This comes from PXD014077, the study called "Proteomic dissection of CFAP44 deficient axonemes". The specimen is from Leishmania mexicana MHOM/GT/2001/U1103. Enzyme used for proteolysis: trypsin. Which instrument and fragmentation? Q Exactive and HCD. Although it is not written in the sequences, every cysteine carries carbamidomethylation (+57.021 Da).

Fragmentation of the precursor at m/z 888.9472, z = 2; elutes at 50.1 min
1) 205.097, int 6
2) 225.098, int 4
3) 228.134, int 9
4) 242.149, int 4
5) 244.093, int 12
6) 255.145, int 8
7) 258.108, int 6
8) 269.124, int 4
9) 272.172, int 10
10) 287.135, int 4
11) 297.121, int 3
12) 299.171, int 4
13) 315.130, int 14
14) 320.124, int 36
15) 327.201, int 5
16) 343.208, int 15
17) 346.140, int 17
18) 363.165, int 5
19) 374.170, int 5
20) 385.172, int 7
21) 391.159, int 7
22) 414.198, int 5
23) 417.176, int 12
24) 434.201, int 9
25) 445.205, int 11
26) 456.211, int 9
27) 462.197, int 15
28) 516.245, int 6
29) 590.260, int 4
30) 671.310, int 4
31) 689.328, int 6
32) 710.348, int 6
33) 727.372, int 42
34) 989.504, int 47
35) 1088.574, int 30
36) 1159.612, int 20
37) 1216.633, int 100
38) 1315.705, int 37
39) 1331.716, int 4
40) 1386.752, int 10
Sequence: FGDAAVGAVVYPSAEAPR [99%]
Explained intensity: 86%
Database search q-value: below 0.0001
Organism: Leishmania mexicana
Neutral mass: 1775.880 Da
Residues the ladder does not order: F1-G2, V10-Y11, P12-E15, P17-R18
What each peak is: y2 at 272.172 | y3 at 343.208 | y7 at 727.372 | y9 at 989.504 | y10 at 1088.574 | y11 at 1159.612 | y12 at 1216.633 | y13 at 1315.705 | y14 at 1386.752 | b2 at 205.097 | b3 at 320.124 | b4 at 391.159 | b5 at 462.197 | b8 at 689.328 | y2-NH3 at 255.145 | y7-NH3 at 710.348 | b8-H2O at 671.310 | a4 at 363.165 | a5 at 434.201 | int(AVG) at 228.134 | int(AAV) at 242.149 | int(GDA) at 244.093 | int(DAA) at 258.108 | int(AAVG) at 299.171 | int(GDAA) at 315.130 | int(VGAV) at 327.201 | int(PSAE) at 385.172 | int(PSAEA) at 456.211